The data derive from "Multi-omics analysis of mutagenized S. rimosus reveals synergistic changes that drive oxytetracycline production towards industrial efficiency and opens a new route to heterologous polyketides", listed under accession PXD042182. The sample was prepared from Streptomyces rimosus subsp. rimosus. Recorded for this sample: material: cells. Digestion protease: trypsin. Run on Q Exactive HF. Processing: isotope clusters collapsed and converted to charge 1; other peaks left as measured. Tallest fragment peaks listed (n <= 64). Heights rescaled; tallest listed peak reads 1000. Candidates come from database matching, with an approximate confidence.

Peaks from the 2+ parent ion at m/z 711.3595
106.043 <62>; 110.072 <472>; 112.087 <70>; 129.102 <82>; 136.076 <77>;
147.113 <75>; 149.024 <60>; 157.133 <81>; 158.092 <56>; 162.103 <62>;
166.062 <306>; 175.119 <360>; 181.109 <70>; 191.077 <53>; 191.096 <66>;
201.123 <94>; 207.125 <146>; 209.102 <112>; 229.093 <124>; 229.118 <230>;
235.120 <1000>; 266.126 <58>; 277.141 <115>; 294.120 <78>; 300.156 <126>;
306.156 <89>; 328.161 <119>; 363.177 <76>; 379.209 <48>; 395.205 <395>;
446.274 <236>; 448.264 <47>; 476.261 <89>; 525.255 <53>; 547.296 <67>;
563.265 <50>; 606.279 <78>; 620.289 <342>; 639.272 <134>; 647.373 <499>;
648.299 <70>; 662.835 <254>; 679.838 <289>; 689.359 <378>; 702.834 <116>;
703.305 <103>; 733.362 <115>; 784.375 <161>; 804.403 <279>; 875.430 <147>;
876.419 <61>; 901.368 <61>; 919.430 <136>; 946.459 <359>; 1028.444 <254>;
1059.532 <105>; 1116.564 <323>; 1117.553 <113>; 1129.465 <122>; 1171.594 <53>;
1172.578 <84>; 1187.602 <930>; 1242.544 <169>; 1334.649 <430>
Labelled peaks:
ion	m/z
y1 +R	175.119
y4 +AVT	446.274
y7 +GAD	689.359
y9 +AD	875.430
y10 +A	946.459
y11 +L	1059.532
y12 +G	1116.564
y13 +A	1187.602
y14 2+ +H	662.835
b2 +PH	235.120
b3 +A	306.156
b4 +G	363.177
b5 +L	476.261
b6 +A	547.296
b8 +AD	733.362
y1-NH3	158.092
a2	207.125
a5	448.264
internal HA-CO	181.109
internal VT	201.123
internal HA	209.102
internal HAG	266.126
internal HAGL	379.209
imm. H	110.072
imm. R-NH3	112.087
Suggested sequence: PHAGLAADGADAVTR, probability 99%
Precursor error: -1.0 ppm
Cleavages seen: 9 of 14
From protein: non-specific serine/threonine protein kinase (SRIMR7_28700, A0ABY3Z7P0)
Residues: 272-286
Organism: Streptomyces rimosus
Neutral mass: 1420.704 Da
Order not fixed by the main ion series: A7-D8, G9-D11, A12-T14